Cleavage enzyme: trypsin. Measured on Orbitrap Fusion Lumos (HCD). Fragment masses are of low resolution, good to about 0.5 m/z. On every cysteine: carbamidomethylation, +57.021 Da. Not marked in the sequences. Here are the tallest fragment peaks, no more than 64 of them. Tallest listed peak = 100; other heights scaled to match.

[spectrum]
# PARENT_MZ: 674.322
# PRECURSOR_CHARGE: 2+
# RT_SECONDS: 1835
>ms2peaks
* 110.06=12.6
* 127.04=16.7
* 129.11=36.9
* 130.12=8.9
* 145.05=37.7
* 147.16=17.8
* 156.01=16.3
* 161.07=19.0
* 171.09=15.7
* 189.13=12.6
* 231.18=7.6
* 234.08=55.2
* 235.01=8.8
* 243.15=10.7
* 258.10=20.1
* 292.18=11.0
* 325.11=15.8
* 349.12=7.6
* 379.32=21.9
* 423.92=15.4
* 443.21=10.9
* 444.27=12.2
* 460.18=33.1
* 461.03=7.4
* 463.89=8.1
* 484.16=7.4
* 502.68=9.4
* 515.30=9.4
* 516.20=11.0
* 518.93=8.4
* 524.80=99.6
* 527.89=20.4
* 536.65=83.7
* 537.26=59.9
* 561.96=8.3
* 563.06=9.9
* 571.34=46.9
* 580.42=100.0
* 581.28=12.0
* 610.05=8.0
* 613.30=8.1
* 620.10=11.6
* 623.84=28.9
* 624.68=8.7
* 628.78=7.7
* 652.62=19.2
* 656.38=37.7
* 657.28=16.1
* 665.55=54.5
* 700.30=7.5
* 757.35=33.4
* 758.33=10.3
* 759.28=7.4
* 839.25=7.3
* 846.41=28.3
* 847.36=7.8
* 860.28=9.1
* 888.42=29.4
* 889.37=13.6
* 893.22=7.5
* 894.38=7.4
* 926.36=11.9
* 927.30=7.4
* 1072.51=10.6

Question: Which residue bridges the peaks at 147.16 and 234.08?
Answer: The gap is 86.92, which matches serine (S), residue mass 87.03.

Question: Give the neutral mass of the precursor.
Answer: (m/z − 1.00728) × 2 = 1346.629 Da.

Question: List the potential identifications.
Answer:
* TSSPETREPESK: 99%

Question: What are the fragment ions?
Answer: y1-H2O = 129.11, y1 = 147.16, a2 = 161.07, b2-H2O = 171.09, b2 = 189.13, y2 = 234.08, b3-H2O = 258.10, y7++ = 423.92, y4-NH3 = 443.21, y4 = 460.18, y4 13C = 461.03, b5-H2O = 484.16, y9++ = 536.65, y10++ = 580.42, y11++ = 623.84, precursor-H2O++ = 665.55, y7 = 846.41, y7 13C = 847.36, b8 = 888.42, b8 13C = 889.37, y9 = 1072.51

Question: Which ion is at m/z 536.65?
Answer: mz=536.65; ion=y9++; description=the last 9 residues (PETREPESK), charge 2+

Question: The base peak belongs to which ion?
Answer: What appears at m/z 580.42 is y10++, namely the last 10 residues (SPETREPESK), charge 2+.

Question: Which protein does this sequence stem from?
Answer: Symplekin (Sympk, Q80X82), residues 1274 to 1285.